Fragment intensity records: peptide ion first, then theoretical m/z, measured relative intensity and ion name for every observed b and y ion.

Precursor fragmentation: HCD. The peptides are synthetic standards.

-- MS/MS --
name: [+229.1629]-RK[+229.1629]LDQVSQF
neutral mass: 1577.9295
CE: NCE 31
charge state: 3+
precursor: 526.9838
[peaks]
166.086; 280 <y1>
294.145; 40 <y2>
372.268; 20 <b2 2+>
381.177; 40 <y3>
428.810; 20 <b3 2+>
486.324; 999 <b4 2+>
550.353; 350 <b5 2+>
599.887; 370 <b6 2+>
608.304; 30 <y5>
643.403; 689 <b7 2+>
707.433; 669 <b8 2+>

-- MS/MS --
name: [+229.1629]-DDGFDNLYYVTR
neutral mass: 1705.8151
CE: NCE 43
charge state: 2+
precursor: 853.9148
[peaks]
175.119; 689 <y1>
276.167; 180 <y2>
345.197; 430 <b1>
375.235; 130 <y3>
460.224; 569 <b2>
517.246; 240 <b3>
538.298; 160 <y4>
664.314; 230 <b4>
701.362; 110 <y5>
779.341; 729 <b5>
814.446; 60 <y6>
893.384; 999 <b6>
928.489; 450 <y7>
1006.468; 370 <b7>
1043.516; 40 <y8>
1169.531; 110 <b8>
1247.605; 240 <y10>
1332.595; 20 <b9>
1362.632; 100 <y11>

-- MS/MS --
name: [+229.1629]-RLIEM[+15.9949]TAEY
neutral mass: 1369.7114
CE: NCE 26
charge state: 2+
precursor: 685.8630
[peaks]
182.081; 90 <y1>
311.124; 40 <y2>
371.245; 60 <b4 2+>
382.161; 10 <y3>
386.271; 20 <b1>
444.762; 40 <b5 2+>
483.209; 10 <y4>
495.286; 90 <b6 2+>
530.805; 310 <b7 2+>
595.326; 999 <b8 2+>
612.439; 50 <b3>
630.244; 20 <y5>
741.482; 70 <b4>
888.517; 30 <b5>
989.565; 30 <b6>
1060.602; 100 <b7>
1189.645; 70 <b8>

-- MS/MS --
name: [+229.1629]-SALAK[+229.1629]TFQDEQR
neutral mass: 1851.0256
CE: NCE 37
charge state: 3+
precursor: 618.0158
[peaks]
175.119; 360 <y1>
303.178; 629 <y2>
317.202; 140 <b1>
388.239; 160 <b2>
432.220; 559 <y3>
465.313; 270 <b5 2+>
501.323; 190 <b3>
515.837; 240 <b6 2+>
547.247; 50 <y4>
572.361; 110 <b4>
589.371; 250 <b7 2+>
640.843; 40 <y8 2+>
653.400; 210 <b8 2+>
675.306; 50 <y5>
676.362; 100 <y9 2+>
710.914; 999 <b9 2+>
732.904; 90 <y10 2+>
768.423; 130 <y11 2+>
775.435; 450 <b10 2+>
822.374; 80 <y6>
839.464; 290 <b11 2+>
923.422; 110 <y7>
1280.680; 20 <y8>
1351.717; 20 <y9>
1464.801; 10 <y10>

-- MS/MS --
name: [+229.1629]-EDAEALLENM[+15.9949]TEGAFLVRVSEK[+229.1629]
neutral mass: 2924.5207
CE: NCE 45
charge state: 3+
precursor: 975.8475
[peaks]
359.213; 210 <b1>
376.276; 250 <y1>
424.264; 10 <y5 2+>
474.240; 749 <b2>
505.318; 80 <y2>
530.340; 20 <y7 2+>
545.277; 280 <b3>
592.350; 220 <y3>
603.874; 20 <y8 2+>
639.393; 10 <y9 2+>
667.903; 90 <y10 2+>
674.319; 859 <b4>
691.419; 170 <y4>
732.425; 200 <y11 2+>
745.357; 999 <b5>
782.948; 30 <y12 2+>
847.520; 30 <y5>
858.441; 659 <b6>
946.588; 30 <y6>
971.525; 210 <b7>
1059.672; 30 <y7>
1100.567; 140 <b8>
1206.741; 40 <y8>
1214.610; 50 <b9>
1334.799; 90 <y10>
1463.842; 30 <y11>
1564.890; 20 <y12>

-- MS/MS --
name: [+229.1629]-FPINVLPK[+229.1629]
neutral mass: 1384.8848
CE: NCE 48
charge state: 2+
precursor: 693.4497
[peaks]
376.276; 260 <y1>
377.239; 589 <b1>
473.328; 999 <y2>
474.291; 90 <b2>
586.413; 100 <y3>
587.375; 80 <b3>
685.481; 20 <y4>
701.418; 270 <b4>
799.524; 20 <y5>
800.487; 80 <b5>
913.571; 20 <b6>

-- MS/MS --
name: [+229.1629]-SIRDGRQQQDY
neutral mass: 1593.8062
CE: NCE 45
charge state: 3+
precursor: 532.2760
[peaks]
182.081; 350 <y1>
293.697; 410 <b3 2+>
297.108; 150 <y2>
317.202; 280 <b1>
351.211; 999 <b4 2+>
430.286; 240 <b2>
457.772; 120 <b6 2+>
521.801; 280 <b7 2+>
585.831; 160 <b8 2+>
894.406; 300 <y7>

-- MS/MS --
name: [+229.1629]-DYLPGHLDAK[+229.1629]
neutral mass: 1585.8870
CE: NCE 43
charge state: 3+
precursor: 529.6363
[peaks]
224.160; 20 <y2 2+>
345.197; 599 <b1>
376.276; 310 <y1>
406.745; 70 <y5 2+>
435.256; 20 <y6 2+>
447.313; 899 <y2>
456.742; 50 <b6 2+>
483.782; 30 <y7 2+>
508.260; 969 <b2>
562.340; 679 <y3>
570.798; 30 <b8 2+>
621.345; 999 <b3>
675.424; 360 <y4>
718.397; 140 <b4>
775.419; 659 <b5>
812.483; 20 <y5>
869.504; 30 <y6>
912.478; 10 <b6>
966.557; 20 <y7>

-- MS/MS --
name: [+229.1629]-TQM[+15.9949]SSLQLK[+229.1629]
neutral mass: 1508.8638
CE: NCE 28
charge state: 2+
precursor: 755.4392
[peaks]
331.218; 569 <b1>
376.276; 999 <y1>
459.276; 430 <b2>
489.360; 470 <y2>
590.334; 30 <y8 2+>
606.312; 170 <b3>
617.418; 340 <y3>
693.344; 80 <b4>
730.502; 220 <y4>
780.376; 90 <b5>
817.534; 270 <y5>
893.460; 120 <b6>
904.567; 220 <y6>
1021.519; 140 <b7>
1051.602; 60 <y7>
1134.603; 120 <b8>
1179.661; 80 <y8>

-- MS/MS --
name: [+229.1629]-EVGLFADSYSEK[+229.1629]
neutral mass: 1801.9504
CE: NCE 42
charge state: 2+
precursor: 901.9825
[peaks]
359.213; 999 <b1>
376.276; 340 <y1>
458.281; 240 <b2>
505.318; 90 <y2>
515.303; 480 <b3>
592.350; 130 <y3>
628.387; 240 <b4>
755.414; 50 <y4>
775.455; 100 <b5>
842.446; 110 <y5>
846.492; 30 <b6>
957.473; 30 <y6>
961.519; 100 <b7>
1028.510; 30 <y7>
1048.551; 20 <b8>
1175.578; 20 <y8>
1345.684; 10 <y10>

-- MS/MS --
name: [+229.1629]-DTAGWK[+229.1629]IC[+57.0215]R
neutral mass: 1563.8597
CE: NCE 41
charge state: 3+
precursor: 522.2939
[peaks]
175.119; 999 <y1>
335.150; 160 <y2>
345.197; 420 <b1>
403.249; 40 <y4 2+>
446.245; 270 <b2>
448.234; 130 <y3>
517.282; 190 <b3>
524.800; 100 <y6 2+>
559.324; 959 <b6 2+>
560.318; 260 <y7 2+>
574.303; 480 <b4>
610.842; 509 <y8 2+>
615.866; 100 <b7 2+>
760.383; 150 <b5>
805.492; 50 <y4>
1048.592; 100 <y6>

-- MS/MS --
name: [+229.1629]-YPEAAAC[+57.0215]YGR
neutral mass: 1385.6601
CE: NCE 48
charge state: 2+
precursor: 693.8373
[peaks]
175.119; 979 <y1>
232.140; 290 <y2>
393.234; 999 <b1>
395.204; 280 <y3>
490.286; 40 <b2>
555.234; 120 <y4>
619.329; 420 <b3>
626.271; 90 <y5>
690.366; 420 <b4>
697.309; 80 <y6>
761.403; 260 <b5>
768.346; 250 <y7>
832.440; 90 <b6>
897.388; 70 <y8>
992.471; 10 <b7>
994.441; 200 <y9>